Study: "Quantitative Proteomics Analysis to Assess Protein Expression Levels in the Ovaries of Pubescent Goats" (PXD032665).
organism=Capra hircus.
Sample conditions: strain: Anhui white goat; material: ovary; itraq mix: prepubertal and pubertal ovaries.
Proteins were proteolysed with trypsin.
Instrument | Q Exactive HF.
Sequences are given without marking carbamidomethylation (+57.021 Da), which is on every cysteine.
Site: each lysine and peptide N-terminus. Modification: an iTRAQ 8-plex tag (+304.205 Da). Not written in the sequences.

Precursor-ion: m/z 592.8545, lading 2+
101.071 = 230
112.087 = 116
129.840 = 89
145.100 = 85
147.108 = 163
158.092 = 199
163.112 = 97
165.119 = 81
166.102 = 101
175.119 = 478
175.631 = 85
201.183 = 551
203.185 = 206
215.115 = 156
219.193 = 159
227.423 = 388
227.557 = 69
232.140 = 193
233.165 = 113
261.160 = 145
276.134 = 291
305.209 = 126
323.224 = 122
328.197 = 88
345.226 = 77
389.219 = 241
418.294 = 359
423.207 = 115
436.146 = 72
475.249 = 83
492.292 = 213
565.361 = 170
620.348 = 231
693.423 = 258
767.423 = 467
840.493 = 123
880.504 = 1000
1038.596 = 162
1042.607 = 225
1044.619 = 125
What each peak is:
  175.12 y1
  232.14 y2
  345.23 y3
  492.29 y4
  620.35 y5
  767.42 y6
  418.29 b1
  565.36 b2
  693.42 b3
  840.49 b4
  158.09 y1-17
  215.12 y2-17
  328.20 y3-17
  389.22 int. QFI
  101.07 Imm-Q
  112.09 Imm-R-17
Candidate peptides:
1) LFQFIGR: very strong
Mass error: -6.4 ppm
Matched intensity: 44%
Neutral mass: 1183.694 Da